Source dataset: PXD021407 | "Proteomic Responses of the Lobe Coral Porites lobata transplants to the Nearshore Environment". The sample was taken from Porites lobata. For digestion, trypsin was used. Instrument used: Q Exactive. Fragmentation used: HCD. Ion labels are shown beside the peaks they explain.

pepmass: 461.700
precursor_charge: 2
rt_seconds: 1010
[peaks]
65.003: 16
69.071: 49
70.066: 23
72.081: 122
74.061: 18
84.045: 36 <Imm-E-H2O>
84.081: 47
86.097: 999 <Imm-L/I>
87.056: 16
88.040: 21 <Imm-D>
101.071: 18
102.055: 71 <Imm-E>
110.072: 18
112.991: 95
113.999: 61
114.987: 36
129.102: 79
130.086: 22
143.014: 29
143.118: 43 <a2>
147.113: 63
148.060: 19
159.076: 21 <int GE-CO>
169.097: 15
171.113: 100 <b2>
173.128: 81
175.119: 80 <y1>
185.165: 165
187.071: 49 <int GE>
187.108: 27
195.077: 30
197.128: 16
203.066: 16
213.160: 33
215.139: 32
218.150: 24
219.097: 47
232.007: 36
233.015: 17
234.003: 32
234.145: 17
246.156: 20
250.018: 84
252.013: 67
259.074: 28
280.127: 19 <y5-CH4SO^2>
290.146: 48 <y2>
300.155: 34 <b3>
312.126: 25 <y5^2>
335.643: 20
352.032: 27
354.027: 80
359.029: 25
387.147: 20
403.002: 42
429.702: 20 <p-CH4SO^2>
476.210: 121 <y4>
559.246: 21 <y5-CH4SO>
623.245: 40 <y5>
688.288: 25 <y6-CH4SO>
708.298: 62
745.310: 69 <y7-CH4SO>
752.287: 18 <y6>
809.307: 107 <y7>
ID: IGEM[Oxidation]GEDR, firm, 99%
Chemical formula: C35H59N11O16S
Calculated monoisotopic mass: 921.3862 Da
Explained intensity: 52%
Bonds covered: 6 of 7
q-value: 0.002
Order not shown by the fragments: G5-E6